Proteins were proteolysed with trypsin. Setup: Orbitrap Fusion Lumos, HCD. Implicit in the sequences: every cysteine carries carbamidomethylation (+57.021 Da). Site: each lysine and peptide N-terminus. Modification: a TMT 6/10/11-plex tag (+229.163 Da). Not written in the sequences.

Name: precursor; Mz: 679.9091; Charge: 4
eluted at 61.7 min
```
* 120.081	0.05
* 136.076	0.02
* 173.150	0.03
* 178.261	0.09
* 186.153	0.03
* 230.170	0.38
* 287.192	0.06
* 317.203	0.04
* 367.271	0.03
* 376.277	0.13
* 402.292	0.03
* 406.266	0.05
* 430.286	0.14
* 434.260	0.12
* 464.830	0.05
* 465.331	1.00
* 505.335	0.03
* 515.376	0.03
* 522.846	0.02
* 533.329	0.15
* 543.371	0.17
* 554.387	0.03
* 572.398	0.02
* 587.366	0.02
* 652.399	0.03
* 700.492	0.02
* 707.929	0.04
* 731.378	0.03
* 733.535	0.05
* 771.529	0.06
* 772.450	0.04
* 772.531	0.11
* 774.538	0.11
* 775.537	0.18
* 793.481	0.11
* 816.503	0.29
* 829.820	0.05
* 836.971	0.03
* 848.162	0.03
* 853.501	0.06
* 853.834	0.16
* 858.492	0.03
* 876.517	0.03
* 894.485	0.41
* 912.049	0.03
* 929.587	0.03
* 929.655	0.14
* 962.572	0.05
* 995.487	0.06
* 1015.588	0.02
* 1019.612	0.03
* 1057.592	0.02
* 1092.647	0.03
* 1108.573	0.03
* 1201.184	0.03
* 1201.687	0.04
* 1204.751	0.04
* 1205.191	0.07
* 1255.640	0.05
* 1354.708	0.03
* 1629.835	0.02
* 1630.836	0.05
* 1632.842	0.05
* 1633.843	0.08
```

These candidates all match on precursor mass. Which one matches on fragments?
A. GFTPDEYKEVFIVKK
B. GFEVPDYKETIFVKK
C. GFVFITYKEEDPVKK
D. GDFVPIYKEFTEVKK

C

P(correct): 0.99
Annotated peaks:
  120.081 imm. F
  136.076 imm. Y
  230.170 tag ion
  287.192 b1
  367.271 y2++
  376.277 y1
  406.266 a2
  434.260 b2
  465.331 y4++
  505.335 a3
  522.846 y5++
  533.329 b3
  554.387 int. PVK
  587.366 y6++
  707.929 b8++
  731.378 int. KEED
  733.535 y2
  772.450 b9++
  793.481 b5
  836.971 b10++
  876.517 b6-H2O
  894.485 b11++
  912.049 y9++
  929.655 y4
  962.572 y10++
  1057.592 b7
  1092.647 y12++